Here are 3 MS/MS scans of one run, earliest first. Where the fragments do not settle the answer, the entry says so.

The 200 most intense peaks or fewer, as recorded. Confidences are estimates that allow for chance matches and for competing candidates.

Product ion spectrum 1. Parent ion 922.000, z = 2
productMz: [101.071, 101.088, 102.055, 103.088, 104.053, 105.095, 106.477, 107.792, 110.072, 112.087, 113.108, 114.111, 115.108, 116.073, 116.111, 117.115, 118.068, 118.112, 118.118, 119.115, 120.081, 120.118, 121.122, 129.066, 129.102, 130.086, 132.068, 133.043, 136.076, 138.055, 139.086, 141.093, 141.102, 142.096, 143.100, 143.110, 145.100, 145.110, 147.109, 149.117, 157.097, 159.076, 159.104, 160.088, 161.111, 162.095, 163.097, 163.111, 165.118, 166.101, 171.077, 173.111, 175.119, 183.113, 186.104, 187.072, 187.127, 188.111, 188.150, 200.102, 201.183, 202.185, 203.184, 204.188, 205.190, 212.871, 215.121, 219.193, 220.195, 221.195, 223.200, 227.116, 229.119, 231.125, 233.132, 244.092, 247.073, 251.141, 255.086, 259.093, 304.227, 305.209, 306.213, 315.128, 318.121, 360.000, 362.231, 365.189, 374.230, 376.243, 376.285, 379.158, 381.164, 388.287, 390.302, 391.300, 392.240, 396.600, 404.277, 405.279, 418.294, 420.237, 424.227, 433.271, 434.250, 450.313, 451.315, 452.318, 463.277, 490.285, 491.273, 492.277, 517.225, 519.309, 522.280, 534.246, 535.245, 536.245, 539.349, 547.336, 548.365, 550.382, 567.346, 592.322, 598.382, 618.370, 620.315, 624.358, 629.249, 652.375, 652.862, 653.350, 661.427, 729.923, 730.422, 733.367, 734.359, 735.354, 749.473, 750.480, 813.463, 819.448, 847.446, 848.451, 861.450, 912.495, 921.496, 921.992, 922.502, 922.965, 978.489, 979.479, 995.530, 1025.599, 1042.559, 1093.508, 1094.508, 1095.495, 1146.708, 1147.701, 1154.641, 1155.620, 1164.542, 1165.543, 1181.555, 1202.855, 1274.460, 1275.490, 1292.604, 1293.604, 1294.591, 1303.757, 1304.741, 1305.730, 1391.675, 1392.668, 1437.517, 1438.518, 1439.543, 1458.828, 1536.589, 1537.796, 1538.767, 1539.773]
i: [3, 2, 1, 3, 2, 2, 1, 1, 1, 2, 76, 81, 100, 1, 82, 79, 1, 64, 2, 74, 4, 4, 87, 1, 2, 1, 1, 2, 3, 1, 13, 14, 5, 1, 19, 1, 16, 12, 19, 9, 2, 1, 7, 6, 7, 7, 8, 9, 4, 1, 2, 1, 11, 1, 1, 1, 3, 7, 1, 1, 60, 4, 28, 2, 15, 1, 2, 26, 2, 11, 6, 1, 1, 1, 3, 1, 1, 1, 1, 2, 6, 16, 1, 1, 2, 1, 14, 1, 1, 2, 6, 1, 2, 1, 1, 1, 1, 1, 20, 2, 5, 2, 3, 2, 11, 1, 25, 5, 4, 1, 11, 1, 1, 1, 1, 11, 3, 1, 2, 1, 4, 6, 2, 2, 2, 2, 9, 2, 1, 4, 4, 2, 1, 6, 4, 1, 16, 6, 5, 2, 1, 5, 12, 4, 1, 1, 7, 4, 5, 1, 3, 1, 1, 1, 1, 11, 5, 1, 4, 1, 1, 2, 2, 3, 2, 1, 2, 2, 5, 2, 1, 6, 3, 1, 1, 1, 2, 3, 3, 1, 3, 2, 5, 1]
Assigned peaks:
451.315: y1 +K(+304.21)
550.382: y2 +V
749.473: y4 +AQ
362.231: b1 +(+304.21)-G
491.273: b2 +E
620.315: b3 +E
734.359: b4 +N
847.446: b5 +L
978.489: b6 +M
1093.508: b7 +D
1164.542: b8 +A
1292.604: b9 +Q
1391.675: b10 +V
463.277: a2
592.322: a3
819.448: a5
912.495: p-H2O(2+)
921.496: p(2+)
101.071: imm Q
102.055: imm E
104.053: imm M
305.209: whole tag
113.108: reporter
114.111: reporter
115.108: reporter
116.111: reporter
117.115: reporter
118.112: reporter
118.118: reporter
119.115: reporter
120.118: reporter
121.122: reporter
306.213: whole tag isotope
452.318: y1 isotope
492.277: b2 isotope
750.480: y4 isotope
848.451: b5 isotope
921.992: p(2+) isotope
1094.508: b7 isotope
1165.543: b8 isotope
1293.604: b9 isotope
1392.668: b10 isotope
Suggested sequence: (+304.21)-GEENLMDAQVK(+304.21) at M+1 (very strong)
Cleavages seen: 10 of 10
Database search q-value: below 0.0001
Organism: Homo sapiens
Precursor neutral mass: 1841.985 Da (M+1 peak)
Order not shown by the fragments: none

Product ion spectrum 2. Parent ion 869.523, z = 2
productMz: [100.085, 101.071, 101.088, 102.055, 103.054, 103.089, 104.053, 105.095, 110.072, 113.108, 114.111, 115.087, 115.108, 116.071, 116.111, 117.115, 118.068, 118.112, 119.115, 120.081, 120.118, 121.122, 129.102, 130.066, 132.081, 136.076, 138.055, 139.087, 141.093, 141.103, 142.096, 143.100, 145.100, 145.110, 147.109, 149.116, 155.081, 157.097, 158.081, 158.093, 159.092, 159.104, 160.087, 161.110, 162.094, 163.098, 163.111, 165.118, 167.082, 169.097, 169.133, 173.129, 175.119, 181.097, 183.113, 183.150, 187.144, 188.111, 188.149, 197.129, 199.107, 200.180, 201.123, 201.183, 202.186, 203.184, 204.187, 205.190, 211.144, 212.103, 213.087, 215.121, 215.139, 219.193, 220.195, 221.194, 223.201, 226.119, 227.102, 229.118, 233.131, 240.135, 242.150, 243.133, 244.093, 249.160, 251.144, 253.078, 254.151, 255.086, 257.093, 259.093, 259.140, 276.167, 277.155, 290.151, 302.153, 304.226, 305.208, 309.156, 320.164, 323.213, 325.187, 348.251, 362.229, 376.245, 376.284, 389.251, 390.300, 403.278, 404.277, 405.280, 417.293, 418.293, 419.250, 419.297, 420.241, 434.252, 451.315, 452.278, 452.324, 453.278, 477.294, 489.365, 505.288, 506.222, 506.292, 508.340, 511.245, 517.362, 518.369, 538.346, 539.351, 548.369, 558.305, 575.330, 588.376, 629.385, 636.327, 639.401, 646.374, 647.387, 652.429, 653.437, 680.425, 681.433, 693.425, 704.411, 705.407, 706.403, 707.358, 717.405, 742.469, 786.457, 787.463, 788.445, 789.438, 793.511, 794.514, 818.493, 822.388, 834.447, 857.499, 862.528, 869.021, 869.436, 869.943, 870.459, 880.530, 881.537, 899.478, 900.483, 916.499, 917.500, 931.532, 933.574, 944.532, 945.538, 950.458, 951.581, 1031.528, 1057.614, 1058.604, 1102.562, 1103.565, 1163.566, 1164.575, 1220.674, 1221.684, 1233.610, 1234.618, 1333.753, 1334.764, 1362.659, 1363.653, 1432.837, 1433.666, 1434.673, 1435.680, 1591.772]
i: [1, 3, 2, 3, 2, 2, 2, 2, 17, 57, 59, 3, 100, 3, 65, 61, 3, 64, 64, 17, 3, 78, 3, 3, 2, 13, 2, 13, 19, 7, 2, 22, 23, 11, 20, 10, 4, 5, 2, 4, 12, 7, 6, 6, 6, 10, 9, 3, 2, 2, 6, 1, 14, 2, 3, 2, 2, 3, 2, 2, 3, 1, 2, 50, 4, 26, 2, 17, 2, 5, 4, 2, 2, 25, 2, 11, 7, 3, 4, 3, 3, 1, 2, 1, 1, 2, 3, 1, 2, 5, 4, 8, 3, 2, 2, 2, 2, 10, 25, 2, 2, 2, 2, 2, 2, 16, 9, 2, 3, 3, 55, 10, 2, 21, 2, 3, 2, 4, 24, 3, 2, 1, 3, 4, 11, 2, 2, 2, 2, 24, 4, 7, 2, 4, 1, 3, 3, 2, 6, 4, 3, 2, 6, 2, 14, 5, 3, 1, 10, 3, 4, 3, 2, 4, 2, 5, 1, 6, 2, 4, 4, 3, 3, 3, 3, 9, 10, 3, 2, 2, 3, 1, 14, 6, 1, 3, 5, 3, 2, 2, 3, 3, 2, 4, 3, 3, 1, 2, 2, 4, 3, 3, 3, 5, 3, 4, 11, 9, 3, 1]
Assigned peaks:
451.315: y1 +K(+304.21)
538.346: y2 +S
639.401: y3 +T
786.457: y4 +F
857.499: y5 +A
944.532: y6 +S
1057.614: y7 +L
1220.674: y8 +Y
1333.753: y9 +L
404.277: b1 +(+304.21)-V
517.362: b2 +L
680.425: b3 +Y
793.511: b4 +L
880.530: b5 +S
951.581: b6 +A
862.528: b5-H2O
933.574: b6-H2O
376.284: a1
489.365: a2
652.429: a3
869.021: p(2+)
136.076: imm Y
305.208: whole tag
113.108: reporter
114.111: reporter
115.108: reporter
116.111: reporter
117.115: reporter
118.112: reporter
119.115: reporter
120.118: reporter
121.122: reporter
405.280: b1 isotope
518.369: b2 isotope
539.351: y2 isotope
653.437: a3 isotope
681.433: b3 isotope
787.463: y4 isotope
794.514: b4 isotope
881.537: b5 isotope
945.538: y6 isotope
1221.684: y8 isotope
1334.764: y9 isotope
Suggested sequence: (+304.21)-VLYLSAFTSK(+304.21) at M+1 (very strong)
Cleavages seen: 9 of 9
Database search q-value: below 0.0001
Organism: Homo sapiens
Precursor neutral mass: 1737.031 Da (M+1 peak)
Order not shown by the fragments: none

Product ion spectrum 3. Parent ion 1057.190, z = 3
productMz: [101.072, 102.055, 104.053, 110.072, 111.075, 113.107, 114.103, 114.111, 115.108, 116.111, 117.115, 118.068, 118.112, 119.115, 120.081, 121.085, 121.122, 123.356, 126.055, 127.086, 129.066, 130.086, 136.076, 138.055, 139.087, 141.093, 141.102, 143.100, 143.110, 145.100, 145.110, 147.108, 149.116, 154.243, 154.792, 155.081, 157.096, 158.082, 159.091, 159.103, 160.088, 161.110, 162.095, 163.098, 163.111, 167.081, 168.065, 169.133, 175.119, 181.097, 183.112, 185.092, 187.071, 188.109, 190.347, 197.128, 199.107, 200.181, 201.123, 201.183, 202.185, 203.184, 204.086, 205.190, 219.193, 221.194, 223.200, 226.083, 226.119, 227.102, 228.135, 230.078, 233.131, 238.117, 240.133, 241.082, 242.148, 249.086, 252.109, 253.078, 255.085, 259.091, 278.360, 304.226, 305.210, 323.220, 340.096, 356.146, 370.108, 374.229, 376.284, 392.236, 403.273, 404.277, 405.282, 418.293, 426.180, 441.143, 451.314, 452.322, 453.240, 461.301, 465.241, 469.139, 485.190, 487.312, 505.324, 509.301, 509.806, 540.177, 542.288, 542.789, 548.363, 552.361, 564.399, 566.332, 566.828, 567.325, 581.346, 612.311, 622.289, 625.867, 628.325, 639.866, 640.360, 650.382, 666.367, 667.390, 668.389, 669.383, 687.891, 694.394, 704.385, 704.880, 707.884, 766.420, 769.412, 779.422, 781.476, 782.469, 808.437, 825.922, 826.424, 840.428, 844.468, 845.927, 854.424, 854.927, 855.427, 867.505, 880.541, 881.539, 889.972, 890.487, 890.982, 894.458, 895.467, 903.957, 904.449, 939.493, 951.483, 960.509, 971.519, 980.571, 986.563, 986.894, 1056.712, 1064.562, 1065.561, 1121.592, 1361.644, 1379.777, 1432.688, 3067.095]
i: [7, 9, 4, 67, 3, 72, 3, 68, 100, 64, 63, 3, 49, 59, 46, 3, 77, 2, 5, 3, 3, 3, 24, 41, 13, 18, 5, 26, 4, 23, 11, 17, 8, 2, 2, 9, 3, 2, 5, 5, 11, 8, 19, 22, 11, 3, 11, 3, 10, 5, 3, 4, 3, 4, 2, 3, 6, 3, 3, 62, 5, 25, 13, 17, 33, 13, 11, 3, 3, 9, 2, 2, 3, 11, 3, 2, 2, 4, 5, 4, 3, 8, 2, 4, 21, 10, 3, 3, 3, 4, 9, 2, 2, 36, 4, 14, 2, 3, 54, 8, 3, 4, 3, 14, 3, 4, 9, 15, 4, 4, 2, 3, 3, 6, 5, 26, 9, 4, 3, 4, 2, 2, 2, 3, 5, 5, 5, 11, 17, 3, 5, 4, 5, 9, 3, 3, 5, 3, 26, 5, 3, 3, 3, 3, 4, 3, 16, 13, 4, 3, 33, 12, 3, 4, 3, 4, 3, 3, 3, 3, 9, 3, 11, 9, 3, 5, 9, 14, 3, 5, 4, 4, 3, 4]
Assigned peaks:
451.314: y1 +K(+304.21)
694.394: y3 +QD
808.437: y4 +N
971.519: y5 +Y
1361.644: y9
404.277: b1 +(+304.21)-V
505.324: b2 +T
668.389: b3 +Y
781.476: b4 +L
880.541: b5 +V
509.301: b6(2+) +H
566.332: b7(2+) +N
639.866: b8(2+) +F
704.385: b9(2+) +E
825.922: b12(2+) +EGG
854.424: b13(2+) +G
903.957: b14(2+) +V
939.493: b15(2+) +A
487.312: b2-H2O
650.382: b3-H2O
845.927: b13-NH3(2+)
376.284: a1
102.055: imm E
104.053: imm M
110.072: imm H
136.076: imm Y
305.210: whole tag
113.107: reporter
114.103: reporter
114.111: reporter
115.108: reporter
116.111: reporter
117.115: reporter
118.112: reporter
119.115: reporter
121.122: reporter
111.075: imm H isotope
405.282: b1 isotope
452.322: y1 isotope
509.806: b6(2+) isotope
704.880: b9(2+) isotope
826.424: b12(2+) isotope
854.927: b13(2+) isotope
855.427: b13(2+) 2nd isotope
881.539: b5 isotope
Suggested sequence: (+304.21)-VTYLVHNFEEGGGVAMGMYNQDK(+304.21) at M+2 (moderate) or (+304.21)-VTYLVHN(+0.98)FEEGGGVAMGMYNQDK(+304.21) at M+1 (very weak)
Organism: Homo sapiens
Precursor neutral mass: 3168.548 Da (M+2 peak)

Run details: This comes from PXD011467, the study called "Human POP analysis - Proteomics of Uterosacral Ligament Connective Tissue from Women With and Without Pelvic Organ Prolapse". Source species: Homo sapiens. The study looks for proteins that differ in uterosacral ligament connective tissue between women with pelvic organ prolapse and control women. Tissue from four prolapse patients and four controls was labelled with iTRAQ, and the labelled samples were pooled and analysed together; candidates were checked by western blot. The digestion used trypsin. Instrument used: Q Exactive.